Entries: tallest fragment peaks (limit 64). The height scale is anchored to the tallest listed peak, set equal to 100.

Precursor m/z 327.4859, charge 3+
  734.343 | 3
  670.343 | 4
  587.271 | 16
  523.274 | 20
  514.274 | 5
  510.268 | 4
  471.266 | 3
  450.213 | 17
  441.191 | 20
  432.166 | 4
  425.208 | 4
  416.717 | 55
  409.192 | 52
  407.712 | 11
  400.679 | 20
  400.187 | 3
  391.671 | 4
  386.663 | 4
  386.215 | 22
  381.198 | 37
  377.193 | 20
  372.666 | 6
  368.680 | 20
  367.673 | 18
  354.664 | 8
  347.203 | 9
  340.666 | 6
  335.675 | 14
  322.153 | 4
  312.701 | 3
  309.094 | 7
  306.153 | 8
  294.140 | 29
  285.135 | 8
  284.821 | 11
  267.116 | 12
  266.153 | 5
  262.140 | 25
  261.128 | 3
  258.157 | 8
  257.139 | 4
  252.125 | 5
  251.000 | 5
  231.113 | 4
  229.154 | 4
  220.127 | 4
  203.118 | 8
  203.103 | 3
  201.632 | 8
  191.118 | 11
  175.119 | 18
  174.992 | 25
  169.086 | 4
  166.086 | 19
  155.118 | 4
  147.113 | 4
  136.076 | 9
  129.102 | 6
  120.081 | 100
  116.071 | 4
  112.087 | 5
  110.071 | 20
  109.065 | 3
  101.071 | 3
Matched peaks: y(1) +R = 175.119; y(2) +M(ox) = 322.153; y(3) +Q = 450.213; y(4) +H = 587.271; y(4) 2+ = 294.140; y(5) +F = 734.343; y(5) 2+ = 367.673; y(6) 2+ +M(ox) = 441.191; y(2)-CH4SO = 258.157; y(3)-CH4SO = 386.215; y(4)-CH4SO = 523.274; y(4)-CH4SO 2+ = 262.140; y(5)-CH4SO = 670.343; y(5)-CH4SO 2+ = 335.675; y(6)-CH4SO 2+ = 409.192; parent-CH4SO 3+ = 306.153; M(ox)FH internal = 432.166; imm(Q) = 101.071; imm(H) = 110.071; imm(R-NH3) = 112.087; imm(F) = 120.081
Hits:
#1 VM(ox)FHQM(ox)R (prob. 0.99)
Share of listed intensity explained: 51%
Bond coverage: 6 of 6
Stretches of unproven order: none

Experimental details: Digestion protease: trypsin. MS/MS on Orbitrap Exploris 480, fragmentation by HCD.